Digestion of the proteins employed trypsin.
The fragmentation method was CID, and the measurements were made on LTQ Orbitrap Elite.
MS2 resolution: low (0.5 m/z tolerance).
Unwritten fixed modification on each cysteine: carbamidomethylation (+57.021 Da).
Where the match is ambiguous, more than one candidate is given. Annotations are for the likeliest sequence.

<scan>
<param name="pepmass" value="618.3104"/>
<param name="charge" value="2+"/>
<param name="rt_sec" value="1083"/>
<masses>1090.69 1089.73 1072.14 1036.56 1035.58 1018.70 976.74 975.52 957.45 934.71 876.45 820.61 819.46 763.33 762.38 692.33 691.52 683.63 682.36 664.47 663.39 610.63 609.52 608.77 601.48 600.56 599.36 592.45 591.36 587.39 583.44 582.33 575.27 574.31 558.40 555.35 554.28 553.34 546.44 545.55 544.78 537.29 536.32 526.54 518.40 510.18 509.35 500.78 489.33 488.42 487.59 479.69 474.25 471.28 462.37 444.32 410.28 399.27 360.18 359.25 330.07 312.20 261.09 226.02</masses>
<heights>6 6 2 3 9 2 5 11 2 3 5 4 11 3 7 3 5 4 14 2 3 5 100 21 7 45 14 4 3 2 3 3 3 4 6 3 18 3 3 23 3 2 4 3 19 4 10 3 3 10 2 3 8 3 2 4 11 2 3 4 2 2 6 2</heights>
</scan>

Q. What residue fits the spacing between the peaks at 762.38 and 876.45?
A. Gap 114.07: asparagine (N), residue mass 114.04.

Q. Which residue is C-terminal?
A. The residue is lysine (K).

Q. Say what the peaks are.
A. b4-H2O = 399.27, y7²⁺ = 410.28, y4 = 474.25, b9²⁺ = 488.42, y9-H2O²⁺ = 509.35, y9²⁺ = 518.40, b5-H2O = 536.32, b10²⁺ = 545.55, b5 = 554.28, b5+i = 555.35, p-H2O²⁺ = 609.52, a6 = 663.39, y6 = 682.36, b7 = 762.38, b7+i = 763.33, y7 = 819.46, y7+i = 820.61, b8 = 876.45, b9-H2O = 957.45, b9 = 975.52, y9 = 1035.58, y9+i = 1036.56

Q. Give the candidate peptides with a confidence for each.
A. SITDHHANVNK [near certain]